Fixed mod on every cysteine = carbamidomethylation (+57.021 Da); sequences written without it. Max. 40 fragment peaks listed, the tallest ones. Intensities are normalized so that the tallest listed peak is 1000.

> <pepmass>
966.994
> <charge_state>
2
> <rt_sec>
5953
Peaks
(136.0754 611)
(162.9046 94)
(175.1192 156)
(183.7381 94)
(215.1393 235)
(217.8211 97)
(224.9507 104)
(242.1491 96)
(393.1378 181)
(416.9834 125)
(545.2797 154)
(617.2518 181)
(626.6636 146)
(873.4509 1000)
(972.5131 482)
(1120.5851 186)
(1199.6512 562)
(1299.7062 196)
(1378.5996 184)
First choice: EIYNDVNLVSQINQQR
Match confidence: probable
Explained intensity: 65%
Backbone bonds with an ion: 4 of 15
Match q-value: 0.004
Protein match: Outer membrane protein (HK440_06090, A0AAE7ARG7)
Position in protein: 391-406
Species: Helicobacter pylori
Residues the ladder does not order: E1-V6, N7-V9, S10-I12, N13-Q15
Interpreted peaks: 175.1192 (y(1)), 545.2797 (y(4)), 873.4509 (y(7)), 1199.6512 (y(10)), 617.2518 (b(5)-H2O), 215.1393 (a(2)), 242.1491 (internal QI), 393.1378 (internal YND), 136.0754 (immonium Y)

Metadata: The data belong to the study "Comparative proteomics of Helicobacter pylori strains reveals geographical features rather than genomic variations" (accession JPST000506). Recorded for this sample: organism: Helicobacter pylori. Proteolysis: trypsin.